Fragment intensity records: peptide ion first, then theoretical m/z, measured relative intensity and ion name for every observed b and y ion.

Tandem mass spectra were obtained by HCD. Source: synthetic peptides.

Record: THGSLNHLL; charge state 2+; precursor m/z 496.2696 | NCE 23
132.10[40] = y1;239.11[490] = b2;245.19[80] = y2;296.14[40] = b3;374.18[739] = b7^2+;
382.24[40] = y3;430.72[999] = b8^2+;445.75[200] = y8^2+;610.29[80] = b6;696.40[40] = y6;
747.35[240] = b7;753.43[589] = y7

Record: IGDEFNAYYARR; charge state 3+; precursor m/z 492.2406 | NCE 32
171.11[50] = b2;175.12[90] = y1;286.14[20] = b3;400.21[20] = y6^2+;457.24[40] = y7^2+;
530.77[150] = y8^2+;565.32[10] = y4;595.29[330] = y9^2+;652.80[210] = y10^2+;681.32[999] = y11^2+;
728.38[20] = y5;799.42[10] = y6

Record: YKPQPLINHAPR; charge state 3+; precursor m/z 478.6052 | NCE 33
175.12[80] = y1;240.64[60] = y4^2+;272.17[120] = y2;292.17[140] = b2;297.66[30] = y5^2+;
343.21[140] = y3;354.20[40] = y6^2+;410.74[30] = y7^2+;459.27[779] = y8^2+;480.27[130] = y4;
517.28[10] = b4;523.30[10] = y9^2+;571.83[220] = y10^2+;594.31[210] = y5;635.87[20] = y11^2+;
707.39[140] = y6;727.41[30] = b6;820.48[60] = y7;917.53[999] = y8;1045.59[10] = y9

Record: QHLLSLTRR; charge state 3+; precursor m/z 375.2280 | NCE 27
175.12[140] = y1;266.12[20] = b2;273.18[20] = y4^2+;316.70[170] = y5^2+;373.24[490] = y6^2+;
429.78[999] = y7^2+;432.27[30] = y3;475.28[30] = b8^2+;498.31[130] = y8^2+;632.38[40] = y5;
745.47[10] = y6

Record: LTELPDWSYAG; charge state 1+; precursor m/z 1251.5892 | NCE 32
215.14[314] = b2;310.14[128] = y3;344.18[941] = b3;457.27[290] = b4;583.25[105] = y5;
669.35[93] = b6;795.33[999] = y7;855.42[151] = b7;908.41[174] = y8;942.46[163] = b8;
1105.52[58] = b9